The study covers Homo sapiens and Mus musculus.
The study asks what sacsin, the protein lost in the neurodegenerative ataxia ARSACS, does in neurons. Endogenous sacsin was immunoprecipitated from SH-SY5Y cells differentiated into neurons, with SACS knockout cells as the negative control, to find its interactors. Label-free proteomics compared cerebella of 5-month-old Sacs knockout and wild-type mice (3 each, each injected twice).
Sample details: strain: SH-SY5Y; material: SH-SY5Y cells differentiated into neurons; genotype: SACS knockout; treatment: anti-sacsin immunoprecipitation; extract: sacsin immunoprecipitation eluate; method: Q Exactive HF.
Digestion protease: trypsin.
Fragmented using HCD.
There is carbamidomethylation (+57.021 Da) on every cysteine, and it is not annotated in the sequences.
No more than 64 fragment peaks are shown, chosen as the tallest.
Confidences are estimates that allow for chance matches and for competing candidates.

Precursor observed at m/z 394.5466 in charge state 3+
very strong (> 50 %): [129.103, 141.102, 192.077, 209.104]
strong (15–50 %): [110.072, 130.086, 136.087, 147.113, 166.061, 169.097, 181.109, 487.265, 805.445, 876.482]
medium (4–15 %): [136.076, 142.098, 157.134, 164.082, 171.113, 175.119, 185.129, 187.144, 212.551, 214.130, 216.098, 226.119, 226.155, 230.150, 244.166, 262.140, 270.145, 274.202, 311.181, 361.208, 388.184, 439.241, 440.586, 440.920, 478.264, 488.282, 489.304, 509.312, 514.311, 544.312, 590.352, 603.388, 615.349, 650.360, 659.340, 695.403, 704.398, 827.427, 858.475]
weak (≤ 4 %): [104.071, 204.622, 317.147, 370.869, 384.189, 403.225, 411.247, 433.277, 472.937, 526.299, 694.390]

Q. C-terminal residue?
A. That is lysine (K).

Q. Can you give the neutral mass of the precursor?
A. The calculation (m/z − 1.00728) × 3 returns 1180.618 Da.

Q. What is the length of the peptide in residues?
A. A total of 11 residues.

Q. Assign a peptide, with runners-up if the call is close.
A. AHPATNTKVDK
P(correct): 0.99

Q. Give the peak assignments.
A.
m/z 209.104: b2
m/z 141.102: internal PA-CO
m/z 129.103: y1-H2O
m/z 181.109: y3++
m/z 110.072: imm. H
m/z 169.097: internal PA
m/z 147.113: y1
m/z 805.445: y7
m/z 876.482: y8
m/z 487.265: y9++
m/z 130.086: y1-NH3
m/z 262.140: y2
m/z 361.208: y3
m/z 590.352: y5
m/z 230.150: internal TK
m/z 478.264: y9-H2O++
m/z 489.304: y4
m/z 270.145: internal PAT
m/z 388.184: internal ATNT
m/z 704.398: y6
m/z 216.098: internal TN
m/z 858.475: y8-H2O
m/z 403.225: y7++
m/z 384.189: internal PATN
m/z 370.869: y10+++
m/z 317.147: internal TNT